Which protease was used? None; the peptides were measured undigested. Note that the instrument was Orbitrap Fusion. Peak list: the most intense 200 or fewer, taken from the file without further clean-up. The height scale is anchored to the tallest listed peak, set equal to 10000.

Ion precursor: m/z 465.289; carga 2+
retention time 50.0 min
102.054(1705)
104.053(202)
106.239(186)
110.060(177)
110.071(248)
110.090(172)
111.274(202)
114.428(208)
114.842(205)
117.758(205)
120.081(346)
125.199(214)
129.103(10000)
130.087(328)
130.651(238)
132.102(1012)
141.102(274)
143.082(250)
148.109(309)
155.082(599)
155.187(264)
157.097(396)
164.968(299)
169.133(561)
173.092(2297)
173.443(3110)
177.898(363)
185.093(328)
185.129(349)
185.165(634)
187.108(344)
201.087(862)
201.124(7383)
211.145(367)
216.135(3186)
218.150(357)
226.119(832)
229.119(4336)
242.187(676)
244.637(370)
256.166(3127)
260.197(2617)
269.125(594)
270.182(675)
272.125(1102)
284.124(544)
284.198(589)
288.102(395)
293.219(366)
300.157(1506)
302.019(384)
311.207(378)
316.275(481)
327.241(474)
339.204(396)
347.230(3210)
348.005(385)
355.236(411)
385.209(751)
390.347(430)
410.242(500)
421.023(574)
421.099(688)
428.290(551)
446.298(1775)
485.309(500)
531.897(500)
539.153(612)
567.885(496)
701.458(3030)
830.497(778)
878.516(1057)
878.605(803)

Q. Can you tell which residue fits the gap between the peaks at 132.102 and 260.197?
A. For a gap of 128.095, the match is lysine (K), with residue mass 128.095.

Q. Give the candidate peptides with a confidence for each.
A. {"VEAALVSKI": "99%"}

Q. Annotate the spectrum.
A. Imm-E at 102.05; y1 at 132.10; a2 at 201.12; b2 at 229.12; y2-H2O at 242.19; internal-AAL at 256.17; y2 at 260.20; internal-EAA at 272.13; internal-ALV at 284.20; b3 at 300.16; y3 at 347.23; internal-AALV at 355.24; internal-EAAL at 385.21; y4-H2O at 428.29; y4 at 446.30; y7 at 701.46; y8 at 830.50

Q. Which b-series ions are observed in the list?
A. b2 and b3.

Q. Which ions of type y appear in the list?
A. y1, y2, y3, y4, y7 and y8.

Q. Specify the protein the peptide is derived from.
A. Histone-lysine N-methyltransferase NSD2 (NSD2, O96028), residues 184 to 192.